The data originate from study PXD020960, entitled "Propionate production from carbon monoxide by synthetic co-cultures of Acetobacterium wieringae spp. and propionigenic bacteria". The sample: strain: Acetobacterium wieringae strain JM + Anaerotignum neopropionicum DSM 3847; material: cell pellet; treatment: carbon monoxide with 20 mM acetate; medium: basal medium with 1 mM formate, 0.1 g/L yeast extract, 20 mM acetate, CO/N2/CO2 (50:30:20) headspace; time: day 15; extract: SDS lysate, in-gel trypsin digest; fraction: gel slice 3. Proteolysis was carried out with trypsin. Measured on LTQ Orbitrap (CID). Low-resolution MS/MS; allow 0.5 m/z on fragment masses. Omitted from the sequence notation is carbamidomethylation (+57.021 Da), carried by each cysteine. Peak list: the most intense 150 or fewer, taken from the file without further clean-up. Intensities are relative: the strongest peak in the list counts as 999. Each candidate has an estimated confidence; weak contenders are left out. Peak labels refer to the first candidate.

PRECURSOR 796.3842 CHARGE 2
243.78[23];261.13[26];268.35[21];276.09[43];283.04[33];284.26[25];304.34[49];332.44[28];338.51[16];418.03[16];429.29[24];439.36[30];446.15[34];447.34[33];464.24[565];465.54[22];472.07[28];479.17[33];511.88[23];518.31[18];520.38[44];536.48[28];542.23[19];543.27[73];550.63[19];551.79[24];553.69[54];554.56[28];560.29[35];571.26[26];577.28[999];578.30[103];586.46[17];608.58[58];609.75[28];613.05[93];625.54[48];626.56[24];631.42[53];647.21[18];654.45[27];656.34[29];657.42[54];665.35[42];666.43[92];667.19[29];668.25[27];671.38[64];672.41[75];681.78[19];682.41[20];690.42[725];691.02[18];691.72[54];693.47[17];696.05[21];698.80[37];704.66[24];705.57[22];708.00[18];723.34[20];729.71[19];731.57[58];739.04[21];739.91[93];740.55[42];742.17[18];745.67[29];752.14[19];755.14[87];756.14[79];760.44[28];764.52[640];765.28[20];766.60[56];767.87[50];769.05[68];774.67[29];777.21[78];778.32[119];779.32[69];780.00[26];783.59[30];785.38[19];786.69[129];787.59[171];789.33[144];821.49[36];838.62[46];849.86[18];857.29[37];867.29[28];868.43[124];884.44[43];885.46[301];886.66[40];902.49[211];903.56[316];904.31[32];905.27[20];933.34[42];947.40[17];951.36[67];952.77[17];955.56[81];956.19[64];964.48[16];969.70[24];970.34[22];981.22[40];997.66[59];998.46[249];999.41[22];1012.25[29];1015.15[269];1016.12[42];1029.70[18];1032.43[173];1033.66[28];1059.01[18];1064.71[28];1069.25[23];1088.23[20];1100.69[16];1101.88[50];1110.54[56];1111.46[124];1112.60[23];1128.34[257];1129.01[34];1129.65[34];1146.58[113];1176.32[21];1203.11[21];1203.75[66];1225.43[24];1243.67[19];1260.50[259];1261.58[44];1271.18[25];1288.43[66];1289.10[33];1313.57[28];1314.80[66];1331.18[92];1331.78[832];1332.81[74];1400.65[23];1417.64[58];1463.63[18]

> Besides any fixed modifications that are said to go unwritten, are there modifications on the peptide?
Yes, modified as follows: oxidation on M2.

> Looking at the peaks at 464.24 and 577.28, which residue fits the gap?
It works out to 113.04, which fits leucine or isoleucine (L/I) (residue mass 113.08).

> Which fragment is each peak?
261.13 = b2; 464.24 = y3; 543.27 = b6-NH3; 577.28 = y4; 578.30 = y4 M+1; 666.43 = y12++; 671.38 = b7-H2O; 690.42 = y5; 739.91 = y13++; 787.59 = p-H2O++; 789.33 = y6; 884.44 = b9-H2O; 885.46 = b9-NH3 or y7-H2O; 902.49 = b9; 903.56 = y7; 998.46 = b10-NH3; 999.41 = b10-NH3 M+1; 1032.43 = y8; 1110.54 = b11-H2O; 1111.46 = b11-NH3; 1112.60 = b11-NH3 M+1; 1146.58 = y9; 1260.50 = y11; 1261.58 = y11 M+1; 1331.78 = y12; 1332.81 = y12 M+1; 1400.65 = b13-NH3; 1417.64 = b13

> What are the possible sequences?
IM(+15.99)AGGNENVILCER
Match probability: 99%

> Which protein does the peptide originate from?
Phospho-2-dehydro-3-deoxyheptonate aldolase (aroF, A0A136WFW4, Anaerotignum neopropionicum), residues 223 to 236.

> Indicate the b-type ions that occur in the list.
b2, b9 and b13.

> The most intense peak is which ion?
Ion: y4. m/z: 577.28. Corresponds to the last 4 residues (LCER), charge 1+.